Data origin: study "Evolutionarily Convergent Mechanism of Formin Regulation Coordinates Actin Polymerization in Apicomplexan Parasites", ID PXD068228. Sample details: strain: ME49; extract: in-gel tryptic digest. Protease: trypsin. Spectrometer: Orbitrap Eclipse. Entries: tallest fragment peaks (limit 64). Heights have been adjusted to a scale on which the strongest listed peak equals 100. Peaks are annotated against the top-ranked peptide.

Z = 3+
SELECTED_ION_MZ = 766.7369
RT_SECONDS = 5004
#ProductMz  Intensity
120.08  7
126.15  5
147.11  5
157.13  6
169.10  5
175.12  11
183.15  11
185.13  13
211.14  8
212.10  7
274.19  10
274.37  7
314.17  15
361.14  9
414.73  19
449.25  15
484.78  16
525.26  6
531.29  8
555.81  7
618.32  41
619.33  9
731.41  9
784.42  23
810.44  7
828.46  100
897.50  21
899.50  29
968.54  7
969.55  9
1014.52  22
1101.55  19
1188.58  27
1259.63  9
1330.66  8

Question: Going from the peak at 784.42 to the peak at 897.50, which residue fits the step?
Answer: The step is 113.08; leucine or isoleucine (L/I) has residue mass 113.08 and matches it.

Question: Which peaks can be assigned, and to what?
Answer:
- 157.13: a2
- 169.10: internal-AP
- 175.12: y1
- 183.15: internal-PI-CO
- 185.13: b2
- 211.14: internal-PI
- 274.19: y2
- 314.17: b3
- 414.73: y8++
- 531.29: y5
- 618.32: y6
- 731.41: y7
- 784.42: b8
- 810.44: y8-H2O
- 828.46: y8
- 897.50: b9
- 899.50: y9
- 968.54: b10
- 969.55: b10 iso1
- 1014.52: y10
- 1101.55: y11
- 1188.58: y12
- 1259.63: y13
- 1330.66: y14

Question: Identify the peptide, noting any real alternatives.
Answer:
* LAELQSAALAAASSDAPISGAEVR [99%]

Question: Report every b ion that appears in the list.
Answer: b2, b3, b8, b9 and b10.